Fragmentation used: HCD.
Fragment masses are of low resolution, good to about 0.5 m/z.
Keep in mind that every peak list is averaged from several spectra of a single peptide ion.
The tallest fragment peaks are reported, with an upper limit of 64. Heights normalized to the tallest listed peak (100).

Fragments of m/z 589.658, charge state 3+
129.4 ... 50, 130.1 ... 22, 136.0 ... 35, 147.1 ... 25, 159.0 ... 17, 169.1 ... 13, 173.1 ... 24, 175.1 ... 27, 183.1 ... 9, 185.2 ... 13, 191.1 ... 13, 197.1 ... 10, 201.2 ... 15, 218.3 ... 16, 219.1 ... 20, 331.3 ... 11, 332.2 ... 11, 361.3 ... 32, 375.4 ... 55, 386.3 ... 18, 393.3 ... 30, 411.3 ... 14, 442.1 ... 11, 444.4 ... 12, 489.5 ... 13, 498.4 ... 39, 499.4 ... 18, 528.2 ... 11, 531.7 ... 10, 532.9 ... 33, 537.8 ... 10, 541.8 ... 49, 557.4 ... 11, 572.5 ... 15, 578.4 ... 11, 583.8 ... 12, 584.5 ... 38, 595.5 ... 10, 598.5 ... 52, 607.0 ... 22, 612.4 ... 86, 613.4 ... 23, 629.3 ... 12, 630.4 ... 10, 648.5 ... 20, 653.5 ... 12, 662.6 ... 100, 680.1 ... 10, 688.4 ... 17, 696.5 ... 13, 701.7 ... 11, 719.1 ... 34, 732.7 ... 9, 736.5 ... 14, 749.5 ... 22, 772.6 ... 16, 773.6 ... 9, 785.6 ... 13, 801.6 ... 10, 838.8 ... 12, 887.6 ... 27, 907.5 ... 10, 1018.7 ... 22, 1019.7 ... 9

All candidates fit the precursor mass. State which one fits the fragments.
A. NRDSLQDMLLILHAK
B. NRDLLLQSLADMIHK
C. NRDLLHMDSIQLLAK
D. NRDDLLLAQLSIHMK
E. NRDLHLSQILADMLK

(C)
Match counts for b and y ions: 4 for A, 7 for B, 20 for C, 4 for D and 10 for E.

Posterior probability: 99%
Marked peaks: [(136.0, "b2++"), (147.1, "y1"), (201.2, "y2-NH3"), (218.3, "y2"), (331.3, "y3"), (375.4, "b6++"), (386.3, "b3"), (444.4, "y4"), (489.5, "b8-H2O++"), (498.4, "b8++"), (532.9, "b9-H2O++"), (541.8, "b9++"), (572.5, "y5"), (578.4, "y10++"), (583.8, "prec-H2O+++"), (598.5, "b10++"), (612.4, "b5"), (613.4, "b5 isotope"), (653.5, "b11-H2O++"), (662.6, "b11++"), (719.1, "b12++"), (749.5, "b6"), (772.6, "y7"), (773.6, "y7 isotope"), (887.6, "y8"), (1018.7, "y9"), (1019.7, "y9 isotope")]